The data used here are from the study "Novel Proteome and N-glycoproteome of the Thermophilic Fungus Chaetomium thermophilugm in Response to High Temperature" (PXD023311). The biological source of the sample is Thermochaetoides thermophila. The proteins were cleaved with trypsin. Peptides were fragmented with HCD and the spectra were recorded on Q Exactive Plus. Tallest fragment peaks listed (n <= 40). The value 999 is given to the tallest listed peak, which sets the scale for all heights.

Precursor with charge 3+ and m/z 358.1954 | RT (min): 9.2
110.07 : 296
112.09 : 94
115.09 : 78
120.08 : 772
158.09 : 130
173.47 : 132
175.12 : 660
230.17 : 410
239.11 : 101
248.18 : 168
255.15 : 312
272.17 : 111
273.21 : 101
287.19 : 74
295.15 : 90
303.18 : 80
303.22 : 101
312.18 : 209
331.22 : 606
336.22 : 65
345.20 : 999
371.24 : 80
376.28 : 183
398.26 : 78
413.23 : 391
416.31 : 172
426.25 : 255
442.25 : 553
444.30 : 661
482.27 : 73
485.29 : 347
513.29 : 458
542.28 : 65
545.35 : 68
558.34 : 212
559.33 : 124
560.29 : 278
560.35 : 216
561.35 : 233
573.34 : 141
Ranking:
  [TMT6plex]-DPAFTHR [99%]
Mods: a TMT 6/10/11-plex tag on the N-terminus
Theoretical neutral mass: 1071.5664 Da
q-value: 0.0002
Protein match: Nucleoporin NUP53 (NUP53, G0S156)
Observed mass: 1071.564 Da
Identified fragments:
H immonium 110.07
R-NH3 immonium 112.09
F immonium 120.08
y1-NH3 158.09
y1 175.12
tag ion 230.17
internal-TH 239.11
y2-NH3 295.15
y2 312.18
b1 345.20
y3 413.23
b2 442.25
a3 485.29
b3 513.29
y4-H2O 542.28
y4 560.29